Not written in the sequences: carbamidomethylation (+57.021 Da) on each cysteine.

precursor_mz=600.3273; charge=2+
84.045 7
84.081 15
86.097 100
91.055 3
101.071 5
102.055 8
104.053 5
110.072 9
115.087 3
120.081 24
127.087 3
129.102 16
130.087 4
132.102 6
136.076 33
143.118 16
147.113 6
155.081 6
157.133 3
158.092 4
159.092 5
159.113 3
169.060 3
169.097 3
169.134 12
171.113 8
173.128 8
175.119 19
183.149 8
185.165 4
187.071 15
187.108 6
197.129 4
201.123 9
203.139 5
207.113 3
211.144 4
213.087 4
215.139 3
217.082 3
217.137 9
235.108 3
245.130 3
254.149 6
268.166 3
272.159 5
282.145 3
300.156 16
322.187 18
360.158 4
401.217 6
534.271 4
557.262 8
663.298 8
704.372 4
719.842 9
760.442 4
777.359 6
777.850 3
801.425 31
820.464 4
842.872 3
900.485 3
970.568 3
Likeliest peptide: EGIVPGLPDFR - 99%
Mods: none; Molecular formula: C55H86N14O16; Calculated mass: 1198.6346 Da; Mass error: +4.5 ppm; Share of listed intensity explained: 60%; Bond coverage: 7 of 10; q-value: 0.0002; Species: Phaeocystis antarctica; Neutral mass: 1198.640 Da; Order not fixed by the main ion series: E1-G2, G6-L7, P8-D9
Annotation: imm L/I at 86.097, y7 at 801.425, imm F at 120.081, y1 at 175.119, y2 at 322.187, b3 at 300.156, internal GI-CO at 143.118, b2 at 187.071, internal VP-CO at 169.134, a1 at 102.055, internal LP-CO at 183.149, internal GI at 171.113, imm E-H2O at 84.045, y7^2 at 401.217, internal PG at 155.081, internal VPG at 254.149, a3 at 272.159, internal LP at 211.144, y4 at 534.271, y6 at 704.372, internal PDF at 360.158, y1-NH3 at 158.092, internal VP at 197.129, internal PD at 213.087, internal PGL at 268.166, b3-H2O at 282.145, b2-H2O at 169.060, internal PG-CO at 127.087

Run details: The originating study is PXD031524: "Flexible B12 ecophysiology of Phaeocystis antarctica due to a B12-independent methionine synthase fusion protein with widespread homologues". Origin (species): Phaeocystis antarctica. The digest was prepared with trypsin. What were the spectra measured on? Q Exactive.